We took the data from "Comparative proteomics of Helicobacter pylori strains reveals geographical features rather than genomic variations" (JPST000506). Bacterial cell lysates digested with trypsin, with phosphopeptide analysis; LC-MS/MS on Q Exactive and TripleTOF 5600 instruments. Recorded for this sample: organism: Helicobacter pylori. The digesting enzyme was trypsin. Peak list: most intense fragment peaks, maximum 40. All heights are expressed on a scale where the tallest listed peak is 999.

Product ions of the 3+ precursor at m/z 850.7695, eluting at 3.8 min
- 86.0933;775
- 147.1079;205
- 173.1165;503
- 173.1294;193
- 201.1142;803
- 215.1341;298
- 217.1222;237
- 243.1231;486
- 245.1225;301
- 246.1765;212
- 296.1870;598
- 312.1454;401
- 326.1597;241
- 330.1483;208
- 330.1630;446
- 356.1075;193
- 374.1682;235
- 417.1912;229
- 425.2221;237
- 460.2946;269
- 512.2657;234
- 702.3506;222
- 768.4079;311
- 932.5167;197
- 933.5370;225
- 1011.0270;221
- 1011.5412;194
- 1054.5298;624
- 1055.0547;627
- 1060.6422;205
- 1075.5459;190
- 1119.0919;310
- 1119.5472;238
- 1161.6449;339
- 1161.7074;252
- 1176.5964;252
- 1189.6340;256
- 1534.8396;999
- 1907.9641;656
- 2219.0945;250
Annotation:
y2+ +VK 246.1765
y8+ 932.5167
y9+ +K 1060.6422
y13+ 1534.8396
y16+ +EED 1907.9641
y17++ +L 1011.0270
y18++ +S 1054.5298
y19-H2O+ 2219.0945
b5-H2O+ 512.2657
a2+ 173.1294
Peptide: LSLESLEEDPFETKETLETLVK - very likely
Elemental formula: C113H184N24O42
Calculated monoisotopic mass: 2549.3000 Da
Precursor error: -5.2 ppm
Backbone bonds with an ion: 7 of 21
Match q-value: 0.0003
Precursor neutral mass: 2549.287 Da
Stretches of unproven order: L1-E4, E7-D9, P10-T13, E15-L20, V21-K22